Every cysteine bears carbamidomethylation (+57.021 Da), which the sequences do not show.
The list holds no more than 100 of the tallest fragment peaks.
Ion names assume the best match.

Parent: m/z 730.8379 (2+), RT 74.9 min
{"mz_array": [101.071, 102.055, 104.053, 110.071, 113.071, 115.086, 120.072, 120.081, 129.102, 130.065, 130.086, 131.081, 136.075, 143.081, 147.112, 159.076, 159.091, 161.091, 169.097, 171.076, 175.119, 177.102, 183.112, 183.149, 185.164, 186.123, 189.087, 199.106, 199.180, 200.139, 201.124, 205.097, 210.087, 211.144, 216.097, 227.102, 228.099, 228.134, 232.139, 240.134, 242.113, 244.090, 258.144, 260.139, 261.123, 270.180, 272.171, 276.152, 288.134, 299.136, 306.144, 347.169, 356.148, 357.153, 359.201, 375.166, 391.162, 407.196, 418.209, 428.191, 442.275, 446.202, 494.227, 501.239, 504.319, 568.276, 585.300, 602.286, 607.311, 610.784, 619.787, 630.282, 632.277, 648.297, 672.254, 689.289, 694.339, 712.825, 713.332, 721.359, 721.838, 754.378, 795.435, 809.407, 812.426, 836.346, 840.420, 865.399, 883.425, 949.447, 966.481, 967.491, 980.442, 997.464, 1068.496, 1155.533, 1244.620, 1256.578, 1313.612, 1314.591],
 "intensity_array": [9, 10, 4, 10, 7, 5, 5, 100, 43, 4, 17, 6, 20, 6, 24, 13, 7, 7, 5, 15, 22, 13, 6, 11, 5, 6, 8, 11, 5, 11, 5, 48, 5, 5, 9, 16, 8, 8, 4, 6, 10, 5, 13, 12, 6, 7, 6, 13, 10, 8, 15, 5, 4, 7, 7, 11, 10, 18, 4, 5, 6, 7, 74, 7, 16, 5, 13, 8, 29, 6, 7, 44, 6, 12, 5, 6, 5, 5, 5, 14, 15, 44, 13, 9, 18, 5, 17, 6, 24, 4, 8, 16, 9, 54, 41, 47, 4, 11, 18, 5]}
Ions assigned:
147.112 → y1 +K
276.152 → y2 +E
407.196 → y3 +M
494.227 → y4 +S
607.311 → y5 +I
754.378 → y6 +F
883.425 → y7 +E
997.464 → y8 +N
1068.496 → y9 +A
1155.533 → y10 +S
1256.578 → y11 +T
1313.612 → y12 +G
205.097 → b2 +FG
306.144 → b3 +T
129.102 → y1-H2O
130.086 → y1-NH3
258.144 → y2-H2O
980.442 → y8-NH3
619.787 → y11-H2O++
648.297 → y12-H2O++
288.134 → b3-H2O
375.166 → b4-H2O
446.202 → b5-H2O
689.289 → b7-H2O
949.447 → b9-H2O
177.102 → a2
721.838 → prec-H2O++
131.081 → internal GT-CO
159.076 → internal GT
161.091 → internal TS-CO
171.076 → internal TS-H2O
183.112 → internal IS-H2O
189.087 → internal TS
201.124 → internal IS
216.097 → internal NE-CO
244.090 → internal NE
391.162 → internal NEF
102.055 → imm(E)
104.053 → imm(M)
120.081 → imm(F)
Candidates, best first:
#1 FGTSANEFISMEK: high, 99%
Molecular formula: C64H97N15O22S; Monoisotopic mass: 1459.6653 Da; Error: -2.8 ppm; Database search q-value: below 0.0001; Measured neutral mass: 1459.661 Da; Residues the ladder does not order: none

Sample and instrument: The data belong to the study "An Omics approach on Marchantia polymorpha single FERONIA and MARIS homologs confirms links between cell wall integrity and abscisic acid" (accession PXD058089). The biological material was derived from Marchantia polymorpha. For digestion, trypsin was used. MS/MS on Q Exactive Plus, fragmentation by HCD.